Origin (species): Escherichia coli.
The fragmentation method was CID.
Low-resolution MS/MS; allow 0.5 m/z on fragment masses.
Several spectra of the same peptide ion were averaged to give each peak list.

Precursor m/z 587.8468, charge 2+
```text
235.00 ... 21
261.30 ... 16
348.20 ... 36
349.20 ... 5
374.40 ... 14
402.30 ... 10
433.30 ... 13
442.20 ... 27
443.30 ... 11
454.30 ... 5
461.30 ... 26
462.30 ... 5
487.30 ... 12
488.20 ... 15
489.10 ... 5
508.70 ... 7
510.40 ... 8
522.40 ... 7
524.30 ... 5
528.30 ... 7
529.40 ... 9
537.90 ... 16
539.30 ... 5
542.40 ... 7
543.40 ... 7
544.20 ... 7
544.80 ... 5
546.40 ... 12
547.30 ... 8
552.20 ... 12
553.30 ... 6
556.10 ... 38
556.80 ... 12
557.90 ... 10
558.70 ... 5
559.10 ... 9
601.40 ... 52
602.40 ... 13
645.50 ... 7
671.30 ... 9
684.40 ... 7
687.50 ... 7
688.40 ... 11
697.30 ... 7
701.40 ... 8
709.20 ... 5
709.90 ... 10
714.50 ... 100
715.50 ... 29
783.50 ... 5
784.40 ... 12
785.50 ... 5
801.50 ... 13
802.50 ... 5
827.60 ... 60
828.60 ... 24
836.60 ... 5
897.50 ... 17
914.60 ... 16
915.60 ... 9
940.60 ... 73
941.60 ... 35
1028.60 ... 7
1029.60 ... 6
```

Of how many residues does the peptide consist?
A total of 10 residues.

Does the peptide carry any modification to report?
Yes, it has oxidation on M2.

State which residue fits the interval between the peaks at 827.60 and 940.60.
For a gap of 113.00, the match is leucine or isoleucine (L/I), with residue mass 113.08.

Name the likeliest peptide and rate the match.
SM(ox)LLLNLINK
How sure: 0.99

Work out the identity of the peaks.
714.50: y6
940.60: y8
827.60: y7
601.40: y5
348.20: b3
941.60: y8 isotope
715.50: y6 isotope
461.30: b4
828.60: y7 isotope
235.00: b2
897.50: b8-NH3
914.60: b8
261.30: y2
374.40: y3
433.30: a4
602.40: y5 isotope
801.50: b7
784.40: b7-NH3
487.30: y4
546.40: a5
688.40: b6
671.30: b6-NH3
915.60: b8 isotope
1028.60: b9
1029.60: b9 isotope
462.30: b4 isotope
783.50: b7-H2O
785.50: b7-NH3 isotope
802.50: b7 isotope